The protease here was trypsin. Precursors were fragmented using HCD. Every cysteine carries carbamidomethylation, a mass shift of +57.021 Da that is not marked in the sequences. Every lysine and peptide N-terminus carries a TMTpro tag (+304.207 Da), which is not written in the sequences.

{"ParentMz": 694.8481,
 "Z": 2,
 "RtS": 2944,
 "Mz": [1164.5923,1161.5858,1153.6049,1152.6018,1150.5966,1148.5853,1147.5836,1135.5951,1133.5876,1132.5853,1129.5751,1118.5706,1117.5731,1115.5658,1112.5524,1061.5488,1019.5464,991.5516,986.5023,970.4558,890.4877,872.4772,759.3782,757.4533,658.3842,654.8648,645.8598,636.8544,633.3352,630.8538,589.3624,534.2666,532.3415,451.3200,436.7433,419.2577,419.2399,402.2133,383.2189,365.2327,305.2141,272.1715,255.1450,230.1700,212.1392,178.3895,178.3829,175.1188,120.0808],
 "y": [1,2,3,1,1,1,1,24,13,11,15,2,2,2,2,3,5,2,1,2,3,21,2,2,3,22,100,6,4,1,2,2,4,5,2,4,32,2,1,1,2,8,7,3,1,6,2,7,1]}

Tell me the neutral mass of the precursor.
1387.682 Da, found by subtracting 1.00728 from the m/z and multiplying the difference by 2.

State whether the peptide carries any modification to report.
Yes, the following: phosphorylation on S4.

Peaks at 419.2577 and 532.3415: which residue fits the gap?
The observed gap, 113.0838, agrees with the residue mass of leucine or isoleucine (L/I), 113.0841.

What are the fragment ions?
175.1188: y1; 272.1715: y2; 419.2399: y3; 534.2666: y4; 633.3352: y5; 419.2577: b1; 532.3415: b2; 589.3624: b3; 970.4558: b6; 255.1450: y2-NH3; 402.2133: y3-NH3; 759.3782: y7-H3PO4; 658.3842: b4-H3PO4; 757.4533: b5-H3PO4; 872.4772: b6-H3PO4; 1019.5464: b7-H3PO4; 645.8598: precursor-H3PO4(2+); 120.0808: imm(F); 305.2141: intact tag

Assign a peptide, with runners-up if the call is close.
1. NLGS[Phospho]VDFPR, probability 0.99

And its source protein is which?
N-acyl-aromatic-L-amino acid amidohydrolase (carboxylate-forming) (Acy3, Q91XE4), residues 224 to 232.